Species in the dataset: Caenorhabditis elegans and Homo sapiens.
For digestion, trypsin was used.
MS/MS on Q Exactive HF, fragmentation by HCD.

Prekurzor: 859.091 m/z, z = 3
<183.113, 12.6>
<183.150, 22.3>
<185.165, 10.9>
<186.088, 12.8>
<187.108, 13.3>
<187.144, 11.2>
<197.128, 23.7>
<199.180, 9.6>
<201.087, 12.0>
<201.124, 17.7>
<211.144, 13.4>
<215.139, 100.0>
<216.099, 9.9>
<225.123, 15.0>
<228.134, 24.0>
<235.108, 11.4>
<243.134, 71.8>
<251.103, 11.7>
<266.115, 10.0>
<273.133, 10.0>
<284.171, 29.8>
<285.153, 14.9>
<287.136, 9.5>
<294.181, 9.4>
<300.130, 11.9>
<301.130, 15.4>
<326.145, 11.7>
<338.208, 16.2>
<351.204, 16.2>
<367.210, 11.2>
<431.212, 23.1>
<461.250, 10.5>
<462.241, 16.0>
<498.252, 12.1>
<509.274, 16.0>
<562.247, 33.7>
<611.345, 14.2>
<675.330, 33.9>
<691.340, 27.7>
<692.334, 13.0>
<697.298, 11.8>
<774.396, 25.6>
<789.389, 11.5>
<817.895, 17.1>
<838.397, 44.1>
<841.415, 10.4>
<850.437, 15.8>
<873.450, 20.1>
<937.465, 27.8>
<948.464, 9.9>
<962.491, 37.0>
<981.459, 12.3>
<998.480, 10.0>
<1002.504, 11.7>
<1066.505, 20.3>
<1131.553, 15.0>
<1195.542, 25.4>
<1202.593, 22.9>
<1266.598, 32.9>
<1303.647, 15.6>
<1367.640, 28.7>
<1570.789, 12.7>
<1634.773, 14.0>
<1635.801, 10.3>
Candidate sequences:
* ELLNGQSAQGPLTAEEVYLMM[Oxidation]HK (good, 90%)
* ELLNGQSAQGPLTAEEVYLM[Oxidation]MHK (speculative, 10%)
Localization is not certain.
Modified residues: oxidation on M21
Chemical formula: C111H179N29O37S2
Backbone bonds with an ion: 13 of 22
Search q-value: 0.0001
Organism: Caenorhabditis elegans
Measured neutral mass: 2574.251 Da
Fragment annotation under the best match: 183.150 is int PL-CO, 186.088 is int GQ, 201.087 is int AE, 211.144 is int PL, 215.139 is a2, 216.099 is int QS, 225.123 is b2-H2O, 228.134 is int LN, 243.134 is b2, 284.171 is y2, 285.153 is int LNG, 287.136 is int QSA, 300.130 is int NGQ, 338.208 is b3-H2O, 367.210 is y3-CH4SO, 431.212 is y3, 498.252 is y4-CH4SO, 509.274 is b5-H2O, 562.247 is y4, 675.330 is y5, 774.396 is y6-CH4SO, 789.389 is y13^2, 817.895 is y14^2, 838.397 is y6, 937.465 is y7, 981.459 is b10-NH3, 998.480 is b10, 1002.504 is y8-CH4SO, 1066.505 is y8, 1131.553 is y9-CH4SO, 1195.542 is y9, 1202.593 is y10-CH4SO, 1266.598 is y10, 1367.640 is y11, 1570.789 is y14-CH4SO, 1634.773 is y14